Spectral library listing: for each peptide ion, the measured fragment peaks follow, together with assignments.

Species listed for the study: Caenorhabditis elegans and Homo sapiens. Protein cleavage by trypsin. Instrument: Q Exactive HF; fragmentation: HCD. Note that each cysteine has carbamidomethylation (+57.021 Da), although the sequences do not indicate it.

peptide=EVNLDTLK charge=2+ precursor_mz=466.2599
#1 70.07(37.21)
#2 72.08(45.39) "V immonium"
#3 74.06(6.22) "T immonium"
#4 84.04(20.85) "E-18 immonium"
#5 84.08(17.02) "K-17 immonium"
#6 86.10(100.00) "L/I immonium"
#7 87.06(21.97) "N immonium"
#8 102.06(15.73) "a(1)"
#9 104.05(5.93)
#10 110.07(48.32)
#11 120.07(4.42)
#12 120.08(62.79)
#13 127.09(5.24)
#14 129.10(25.98) "y(1)-18"
#15 130.09(21.35) "y(1)-17"
#16 133.06(14.11)
#17 136.08(23.73)
#18 138.09(5.24)
#19 147.11(40.60) "y(1)"
#20 155.08(8.12)
#21 155.12(6.61)
#22 157.13(6.32)
#23 173.13(5.96)
#24 175.12(24.37)
#25 177.10(4.95)
#26 183.11(98.00)
#27 183.15(16.99)
#28 185.16(5.02)
#29 187.14(4.61)
#30 197.13(7.12)
#31 200.14(12.78)
#32 201.12(71.39) "a(2)"
#33 207.11(7.12)
#34 210.05(5.77)
#35 211.11(21.84) "b(2)-18"
#36 212.10(6.23)
#37 217.08(7.98)
#38 228.14(14.27)
#39 229.12(9.62) "b(2)"
#40 246.16(5.86)
#41 247.13(6.68)
#42 258.10(8.06)
#43 260.20(14.83) "y(2)"
#44 274.19(8.12)
#45 275.13(12.73)
#46 304.16(7.88)
#47 325.15(21.18) "b(3)-18"
#48 330.16(5.66) "internal-LDT"
#49 335.18(11.24)
#50 343.16(7.42) "b(3)"
#51 361.25(15.32) "y(3)"
#52 364.21(12.48)
#53 426.20(5.36)
#54 444.21(8.28) "internal-NLDT"
#55 476.27(23.72) "y(4)"
#56 517.27(21.59)
#57 589.37(14.03)
#58 630.36(9.64)
#59 657.36(7.48)
#60 686.37(8.01) "y(6)-17"
#61 703.40(20.42) "y(6)"
#62 714.37(4.78)
#63 727.41(5.54)
#64 784.43(9.31)
Estimated probability: 99%

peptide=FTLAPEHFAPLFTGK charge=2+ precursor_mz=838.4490
#1 120.08(100.00) "F immonium"
#2 129.10(44.31) "y(1)-18"
#3 130.09(27.56) "y(1)-17"
#4 136.08(29.79)
#5 141.10(14.15) "internal-AP-28"
#6 147.11(36.67) "y(1)"
#7 155.08(9.60)
#8 159.09(23.69)
#9 169.10(23.75) "internal-AP"
#10 173.13(25.15)
#11 175.12(14.92)
#12 176.11(23.74)
#13 183.15(30.30) "internal-PL-28"
#14 186.12(13.94) "y(2)-18"
#15 187.11(8.75) "y(2)-17"
#16 187.14(10.37) "internal-TL-28"
#17 201.12(30.57)
#18 204.13(53.17) "y(2)"
#19 211.14(24.19) "internal-PL"
#20 215.14(15.41) "internal-TL"
#21 221.13(37.38) "a(2)"
#22 227.10(12.43) "internal-PE"
#23 231.11(74.56) "b(2)-18"
#24 249.12(61.43) "b(2)"
#25 261.16(14.55)
#26 267.11(8.14) "internal-EH"
#27 282.18(13.76) "internal-LAP"
#28 286.18(14.10) "internal-TLA"
#29 305.18(58.89) "y(3)"
#30 326.17(44.68)
#31 344.20(96.58) "b(3)-18"
#32 362.21(15.91) "b(3)"
#33 364.16(21.50) "internal-PEH"
#34 439.25(9.17)
#35 442.17(11.18)
#36 446.74(9.38)
#37 452.25(27.34) "y(4)"
#38 483.24(8.34)
#39 509.28(29.69) "y(9)^2"
#40 511.23(17.94) "internal-PEHF"
#41 513.21(10.60)
#42 554.28(13.39)
#43 582.27(42.04) "internal-PEHFA"
#44 583.26(8.15)
#45 622.33(31.79) "y(11)^2"
#46 653.31(11.42)
#47 657.85(11.99) "y(12)^2"
#48 662.39(69.73) "y(6)"
#49 698.36(9.77)
#50 733.43(33.54) "y(7)"
#51 792.40(10.66)
#52 796.40(12.33) "b(7)"
#53 860.45(9.79)
#54 880.50(25.88) "y(8)"
#55 939.47(10.88)
#56 943.46(11.47) "b(8)"
#57 1014.50(17.37) "b(9)"
#58 1017.56(14.37) "y(9)"
#59 1176.57(8.16)
#60 1177.57(11.48)
#61 1224.64(8.41) "b(11)"
#62 1225.64(8.42) "y(11)-18"
#63 1239.60(10.20)
#64 1243.65(44.53) "y(11)"
Estimated probability: 99%